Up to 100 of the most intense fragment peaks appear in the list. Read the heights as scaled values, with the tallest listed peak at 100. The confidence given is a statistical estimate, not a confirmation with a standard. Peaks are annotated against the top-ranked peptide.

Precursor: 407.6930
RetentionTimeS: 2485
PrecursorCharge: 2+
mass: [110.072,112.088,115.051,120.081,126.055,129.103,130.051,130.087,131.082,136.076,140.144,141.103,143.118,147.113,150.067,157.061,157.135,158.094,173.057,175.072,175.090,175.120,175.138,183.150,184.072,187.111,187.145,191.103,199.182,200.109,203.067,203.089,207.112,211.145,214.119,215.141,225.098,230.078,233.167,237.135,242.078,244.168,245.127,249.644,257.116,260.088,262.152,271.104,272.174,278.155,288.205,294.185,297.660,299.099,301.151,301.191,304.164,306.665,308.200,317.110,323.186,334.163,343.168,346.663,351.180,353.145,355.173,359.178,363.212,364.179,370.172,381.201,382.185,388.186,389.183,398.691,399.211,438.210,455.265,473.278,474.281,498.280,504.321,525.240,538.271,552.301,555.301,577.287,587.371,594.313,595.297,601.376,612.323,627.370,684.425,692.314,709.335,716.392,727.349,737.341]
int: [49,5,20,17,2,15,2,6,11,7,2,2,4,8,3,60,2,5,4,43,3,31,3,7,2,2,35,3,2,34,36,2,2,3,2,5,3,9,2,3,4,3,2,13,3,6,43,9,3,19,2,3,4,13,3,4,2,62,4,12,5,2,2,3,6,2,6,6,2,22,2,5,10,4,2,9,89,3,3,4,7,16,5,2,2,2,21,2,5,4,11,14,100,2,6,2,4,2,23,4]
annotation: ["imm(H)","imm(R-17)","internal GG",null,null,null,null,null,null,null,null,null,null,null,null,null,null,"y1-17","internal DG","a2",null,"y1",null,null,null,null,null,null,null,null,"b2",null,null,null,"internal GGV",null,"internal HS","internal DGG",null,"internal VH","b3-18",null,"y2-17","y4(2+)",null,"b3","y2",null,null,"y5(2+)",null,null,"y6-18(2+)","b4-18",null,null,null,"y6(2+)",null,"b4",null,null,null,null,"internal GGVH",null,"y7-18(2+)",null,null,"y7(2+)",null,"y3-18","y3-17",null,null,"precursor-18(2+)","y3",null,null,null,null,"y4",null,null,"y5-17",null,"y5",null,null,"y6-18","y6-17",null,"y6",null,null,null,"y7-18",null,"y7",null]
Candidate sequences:
#1 SDGGVHSR 99%
Elemental formula: C31H51N13O13
Precursor error: -1.8 ppm
Cleavages seen: 7 of 7
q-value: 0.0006
Measured neutral mass: 813.371 Da
Termini: one end was not made by the enzyme

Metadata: Peptides were generated by digestion with trypsin. The peptide ions were fragmented by HCD.